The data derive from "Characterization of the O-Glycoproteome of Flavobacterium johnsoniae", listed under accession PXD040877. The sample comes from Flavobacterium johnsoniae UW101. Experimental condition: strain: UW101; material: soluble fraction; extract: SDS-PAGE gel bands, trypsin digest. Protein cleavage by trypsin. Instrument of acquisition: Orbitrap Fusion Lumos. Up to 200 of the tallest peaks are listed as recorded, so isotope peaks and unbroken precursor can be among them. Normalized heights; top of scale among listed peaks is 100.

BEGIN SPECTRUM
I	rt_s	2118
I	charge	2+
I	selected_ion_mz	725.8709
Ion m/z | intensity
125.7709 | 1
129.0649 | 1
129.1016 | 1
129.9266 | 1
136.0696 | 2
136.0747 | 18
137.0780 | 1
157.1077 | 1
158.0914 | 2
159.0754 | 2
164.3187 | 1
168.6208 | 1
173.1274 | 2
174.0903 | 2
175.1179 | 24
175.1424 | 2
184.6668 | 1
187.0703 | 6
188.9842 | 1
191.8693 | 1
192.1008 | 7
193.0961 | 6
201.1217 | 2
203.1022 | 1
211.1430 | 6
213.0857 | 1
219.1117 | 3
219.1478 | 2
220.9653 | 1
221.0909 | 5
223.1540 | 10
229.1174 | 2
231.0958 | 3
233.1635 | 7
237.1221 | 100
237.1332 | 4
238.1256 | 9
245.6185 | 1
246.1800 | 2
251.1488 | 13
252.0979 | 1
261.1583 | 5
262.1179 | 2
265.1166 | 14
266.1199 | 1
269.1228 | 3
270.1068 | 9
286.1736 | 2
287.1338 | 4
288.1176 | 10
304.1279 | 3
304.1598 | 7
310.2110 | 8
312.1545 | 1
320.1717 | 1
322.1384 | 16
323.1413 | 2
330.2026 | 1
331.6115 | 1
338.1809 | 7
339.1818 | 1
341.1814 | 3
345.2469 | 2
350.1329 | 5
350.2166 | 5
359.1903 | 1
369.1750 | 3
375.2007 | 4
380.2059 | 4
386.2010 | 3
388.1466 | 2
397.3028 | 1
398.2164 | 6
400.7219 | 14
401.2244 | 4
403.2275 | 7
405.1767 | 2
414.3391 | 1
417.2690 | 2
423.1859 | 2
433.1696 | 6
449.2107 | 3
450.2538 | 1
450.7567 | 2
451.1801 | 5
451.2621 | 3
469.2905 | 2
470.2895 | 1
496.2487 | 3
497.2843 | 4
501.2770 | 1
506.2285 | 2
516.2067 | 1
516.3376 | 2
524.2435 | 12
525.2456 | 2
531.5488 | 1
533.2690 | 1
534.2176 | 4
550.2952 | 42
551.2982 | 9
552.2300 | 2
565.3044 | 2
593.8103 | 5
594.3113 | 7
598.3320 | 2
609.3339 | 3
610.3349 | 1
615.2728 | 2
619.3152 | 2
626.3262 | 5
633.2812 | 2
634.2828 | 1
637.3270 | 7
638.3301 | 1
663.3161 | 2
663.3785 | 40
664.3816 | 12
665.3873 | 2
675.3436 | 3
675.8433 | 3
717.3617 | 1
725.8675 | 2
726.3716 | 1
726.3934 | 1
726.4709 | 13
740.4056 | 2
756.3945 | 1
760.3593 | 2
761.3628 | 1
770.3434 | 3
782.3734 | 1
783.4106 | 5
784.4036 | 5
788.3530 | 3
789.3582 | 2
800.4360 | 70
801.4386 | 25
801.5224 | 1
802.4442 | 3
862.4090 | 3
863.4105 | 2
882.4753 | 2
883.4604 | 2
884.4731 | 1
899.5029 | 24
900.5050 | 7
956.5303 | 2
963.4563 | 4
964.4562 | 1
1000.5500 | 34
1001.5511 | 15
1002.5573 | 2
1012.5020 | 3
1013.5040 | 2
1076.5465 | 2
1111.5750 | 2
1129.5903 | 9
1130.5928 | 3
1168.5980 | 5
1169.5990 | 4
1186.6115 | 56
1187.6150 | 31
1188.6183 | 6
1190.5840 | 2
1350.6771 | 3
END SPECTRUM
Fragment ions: y1 +R = 175.1179 | y2 +E = 304.1598 | y3 +V = 403.2275 | y4 +F = 550.2952 | y5 +I = 663.3785 | y6 +H = 800.4360 | y6(2+) = 400.7219 | y7 +V = 899.5029 | y7(2+) = 450.2538 | y8 +T = 1000.5500 | y9 +E = 1129.5903 | y9(2+) = 565.3044 | y10 +G = 1186.6115 | y10(2+) = 593.8103 | y11(2+) +Y = 675.3436 | b2 +TY = 265.1166 | b3 +G = 322.1384 | b4 +E = 451.1801 | b5 +T = 552.2300 | b7 +VH = 788.3530 | y1-H2O = 157.1077 | y1-NH3 = 158.0914 | y2-NH3 = 287.1338 | y3-NH3 = 386.2010 | y4-NH3 = 533.2690 | y6-NH3 = 783.4106 | y7-NH3 = 882.4753 | y9-H2O = 1111.5750 | y10-H2O = 1168.5980 | b3-H2O = 304.1279 | b4-H2O = 433.1696 | b5-H2O = 534.2176 | b6-H2O = 633.2812 | b7-H2O = 770.3434 | a2 = 237.1221 | a4 = 423.1859 | a7 = 760.3593 | parent(2+) = 725.8675 | internal-GE-CO = 159.0754 | internal-TV-CO = 173.1274 | internal-GE = 187.0703 | internal-YG-CO = 193.0961 | internal-TV = 201.1217 | internal-ET-CO = 203.1022 | internal-ET-H2O = 213.0857 | internal-YG = 221.0909 | internal-HI-CO = 223.1540 | internal-VE = 229.1174 | internal-ET = 231.0958 | internal-IF-CO = 233.1635 | internal-VH = 237.1332 | internal-HI = 251.1488 | internal-IF = 261.1583 | internal-GET-H2O = 270.1068 | internal-GET = 288.1176 | internal-TVH-H2O = 320.1717 | internal-TVH = 338.1809 | internal-YGE = 350.1329 | internal-VHI = 350.2166 | internal-HIF = 398.2164 | internal-TVHI = 451.2621 | internal-VHIF = 497.2843 | Y immonium = 136.0747 | Y immonium 13C = 137.0780 | a2 13C = 238.1256 | b2 13C = 266.1199 | b3 13C = 323.1413 | internal-TVH 13C = 339.1818 | y6(2+) 13C = 401.2244 | y4 13C = 551.2982 | y10(2+) 13C = 594.3113 | b6-H2O 13C = 634.2828 | y5 13C = 664.3816 | y5 13C2 = 665.3873 | y11(2+) 13C = 675.8433 | parent(2+) 13C = 726.3716 | a7 13C = 761.3628 | b7 13C = 789.3582 | y6 13C = 801.4386 | y6 13C2 = 802.4442 | y7 13C = 900.5050 | y8 13C = 1001.5511 | y8 13C2 = 1002.5573 | y9 13C = 1130.5928 | y10-H2O 13C = 1169.5990 | y10 13C = 1187.6150 | y10 13C2 = 1188.6183
Proposed peptide: TYGETVHIFVER, probability 0.90
Formula: C66H99N17O20
Mass error: +1.4 ppm
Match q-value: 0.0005
Source protein: 4-hydroxyphenylpyruvate dioxygenase (Fjoh_0729, A5FM06)
Residues: 146-157
Protein's organism: Flavobacterium johnsoniae
Peptide ends: one end was not made by the enzyme